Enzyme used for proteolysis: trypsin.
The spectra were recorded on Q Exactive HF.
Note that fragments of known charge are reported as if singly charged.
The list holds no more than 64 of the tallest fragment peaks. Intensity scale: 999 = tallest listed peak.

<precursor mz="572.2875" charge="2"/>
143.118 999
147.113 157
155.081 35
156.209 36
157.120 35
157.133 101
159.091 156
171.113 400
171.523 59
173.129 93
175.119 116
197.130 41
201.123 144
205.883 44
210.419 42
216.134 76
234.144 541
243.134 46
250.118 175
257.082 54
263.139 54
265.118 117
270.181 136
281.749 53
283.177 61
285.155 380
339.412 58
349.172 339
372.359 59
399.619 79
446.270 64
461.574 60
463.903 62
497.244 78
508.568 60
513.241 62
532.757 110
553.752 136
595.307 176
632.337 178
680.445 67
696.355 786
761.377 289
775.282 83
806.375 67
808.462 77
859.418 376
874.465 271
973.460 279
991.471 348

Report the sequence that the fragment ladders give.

A precursor at m/z 572.2875 with charge 2+ means a neutral mass of 1142.560 Da.

y series, read from the C-terminus, starting from water plus a proton (19.018):
y1 147.113: +128.095 = K
y2 234.144: +87.031 = S
y3 349.172: +115.028 = D
y5 595.307: +246.135 = maybe F + V; order not shown
y6 696.355: +101.048 = T
y7 859.418: +163.063 = Y
y8 973.460: +114.042 = N
Whole peptide (MH+) minus the last y ion: 170.11 = maybe A + V, or G + L/I; order not shown

Reading from the N-terminal end, the b series starts at a proton (1.007):
b2 171.113: +170.106 = maybe A + V, or G + L/I; order not shown
b3 285.155: +114.042 = N

Reading, N- to C-terminus: {170.106}NYT{246.135}DSK (unresolved stretches are given as masses).

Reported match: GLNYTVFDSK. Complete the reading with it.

170.106 = GL (calculated 170.106)
246.135 = VF (calculated 246.137)
Total: 1142.561 Da calculated, 1142.560 Da from the precursor.

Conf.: confident, 99%
What each peak is:
  147.11 y1
  234.14 y2
  349.17 y3
  595.31 y5
  696.36 y6
  859.42 y7
  973.46 y8
  171.11 b2
  285.16 b3
  216.13 y2-H2O
  143.12 a2
  173.13 internal TV-CO
  201.12 internal TV
  265.12 internal YT